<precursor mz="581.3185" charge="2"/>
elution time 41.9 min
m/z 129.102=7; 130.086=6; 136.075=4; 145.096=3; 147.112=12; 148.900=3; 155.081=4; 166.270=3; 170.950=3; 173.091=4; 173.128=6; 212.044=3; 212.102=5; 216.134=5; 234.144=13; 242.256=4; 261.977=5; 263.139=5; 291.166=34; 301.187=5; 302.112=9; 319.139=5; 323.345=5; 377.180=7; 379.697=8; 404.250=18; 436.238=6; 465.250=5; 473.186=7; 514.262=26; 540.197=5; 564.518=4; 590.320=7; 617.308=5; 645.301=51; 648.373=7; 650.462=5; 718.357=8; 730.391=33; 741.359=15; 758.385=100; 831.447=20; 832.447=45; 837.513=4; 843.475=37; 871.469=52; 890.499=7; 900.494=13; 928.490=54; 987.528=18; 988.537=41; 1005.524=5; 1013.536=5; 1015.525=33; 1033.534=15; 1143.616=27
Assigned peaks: 147.112 is y1; 234.144 is y2; 291.166 is y3; 404.250 is y4; 648.373 is y6; 890.499 is y8; 1005.524 is y9; 514.262 is b4; 645.301 is b5; 758.385 is b6; 379.697 is b6++; 871.469 is b7; 436.238 is b7++; 928.490 is b8; 1015.525 is b9; 129.102 is y1-H2O; 130.086 is y1-NH3; 216.134 is y2-H2O; 741.359 is b6-NH3; 617.308 is a5; 730.391 is a6; 843.475 is a7; 900.494 is a8; 987.528 is a9
Call: RDIEMLLGSK (confidence 0.99)
Mods: none | Molecular formula: C49H88N14O16S | Calculated mass: 1160.6223 Da | Matched intensity: 67% | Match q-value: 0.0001 | From protein: GTPase Era (era, P64084) | Protein's organism: Staphylococcus aureus | Residues whose order the peaks leave open: I3-E4

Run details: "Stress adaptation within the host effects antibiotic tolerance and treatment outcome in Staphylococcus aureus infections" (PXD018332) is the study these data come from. Origin (species): Staphylococcus aureus. The sample: extract: insoluble protein fraction, trypsin digest. Protein digestion was performed with trypsin. The mass spectrometer was Q Exactive.